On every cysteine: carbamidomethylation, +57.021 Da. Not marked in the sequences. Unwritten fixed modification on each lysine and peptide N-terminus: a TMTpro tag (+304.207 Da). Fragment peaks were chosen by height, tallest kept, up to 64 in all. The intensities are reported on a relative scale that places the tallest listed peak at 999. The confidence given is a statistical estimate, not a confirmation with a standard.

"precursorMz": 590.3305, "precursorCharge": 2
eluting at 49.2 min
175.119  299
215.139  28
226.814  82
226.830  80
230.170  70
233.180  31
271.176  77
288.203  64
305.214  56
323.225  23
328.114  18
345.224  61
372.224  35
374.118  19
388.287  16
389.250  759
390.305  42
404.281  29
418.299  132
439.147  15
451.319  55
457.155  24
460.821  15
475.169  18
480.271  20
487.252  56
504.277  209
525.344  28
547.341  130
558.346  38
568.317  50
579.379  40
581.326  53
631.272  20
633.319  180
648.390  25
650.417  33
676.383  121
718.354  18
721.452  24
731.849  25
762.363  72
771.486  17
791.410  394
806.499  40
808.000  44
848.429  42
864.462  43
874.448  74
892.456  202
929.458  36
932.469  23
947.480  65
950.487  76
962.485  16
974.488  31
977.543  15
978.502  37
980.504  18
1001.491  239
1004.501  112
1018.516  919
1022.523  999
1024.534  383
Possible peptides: {"LEEDTLR": "99%"}
Molecular formula: C44[13C]7H87N11[15N]2O18; Calculated mass: 1178.6468 Da; Matched intensity: 44%; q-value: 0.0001; Order not fixed by the main ion series: none
Fragment matches:
389.250,y3+
791.410,b4+
175.119,y1+
504.277,y4+
892.456,b5+
633.319,y5+
418.299,b1+
547.341,b2+
676.383,b3+
271.176,y2-NH3+
874.448,b5-H2O+
762.363,y6+
288.203,y2+
487.252,y4-NH3+
305.214,tag ion
581.326,prec-H2O++
864.462,a5+
390.305,a1+
372.224,y3-NH3+
215.139,internal-TL
648.390,a3+
374.118,internal-EED
475.169,internal-EEDT

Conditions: The peptides come from proteins digested with trypsin. Instrument: Orbitrap Fusion Lumos.